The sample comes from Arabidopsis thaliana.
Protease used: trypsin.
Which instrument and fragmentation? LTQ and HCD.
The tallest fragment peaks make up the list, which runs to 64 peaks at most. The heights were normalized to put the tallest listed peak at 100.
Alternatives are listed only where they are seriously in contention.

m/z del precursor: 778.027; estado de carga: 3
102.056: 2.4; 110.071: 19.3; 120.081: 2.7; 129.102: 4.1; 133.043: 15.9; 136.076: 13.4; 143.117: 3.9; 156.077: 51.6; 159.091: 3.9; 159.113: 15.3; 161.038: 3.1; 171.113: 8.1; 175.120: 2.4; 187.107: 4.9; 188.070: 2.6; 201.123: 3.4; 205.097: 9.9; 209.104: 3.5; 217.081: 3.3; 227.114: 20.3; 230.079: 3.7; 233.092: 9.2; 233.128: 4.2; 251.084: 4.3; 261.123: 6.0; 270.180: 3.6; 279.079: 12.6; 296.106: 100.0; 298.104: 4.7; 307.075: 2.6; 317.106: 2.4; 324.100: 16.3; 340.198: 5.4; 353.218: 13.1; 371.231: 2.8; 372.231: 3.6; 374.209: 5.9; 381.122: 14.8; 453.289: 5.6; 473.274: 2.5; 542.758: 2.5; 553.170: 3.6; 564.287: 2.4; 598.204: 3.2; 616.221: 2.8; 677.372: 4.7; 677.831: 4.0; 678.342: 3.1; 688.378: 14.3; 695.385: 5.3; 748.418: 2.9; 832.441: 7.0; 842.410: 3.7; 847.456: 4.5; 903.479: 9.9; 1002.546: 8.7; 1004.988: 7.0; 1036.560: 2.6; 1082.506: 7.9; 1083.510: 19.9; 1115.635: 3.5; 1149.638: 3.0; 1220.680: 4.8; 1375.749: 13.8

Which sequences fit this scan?
C(cam)YGGDSSTEPYIVAHNQLLAH
Certainty: 99%
Lower-ranked matches: none close

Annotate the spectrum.
156.077 = y1 +H | 227.114 = y2 +A | 340.198 = y3 +L | 695.385 = y6 +NQL | 832.441 = y7 +H | 903.479 = y8 +A | 1002.546 = y9 +V | 1115.635 = y10 +I | 1375.749 = y12 +PY | 688.378 = y12^2 | 1004.988 = y19^2 | 324.100 = b2 +C(cam)Y | 381.122 = b3 +G | 553.170 = b5 +GD | 209.104 = y2-H2O | 133.043 = a1 | 296.106 = a2 | 143.117 = int VA-CO | 171.113 = int VA | 230.079 = int GGD | 233.128 = int PY-CO | 261.123 = int PY | 317.106 = int GGDS | 374.209 = int PYI | 473.274 = int PYIV | 102.056 = Imm-E | 110.071 = Imm-H | 136.076 = Imm-Y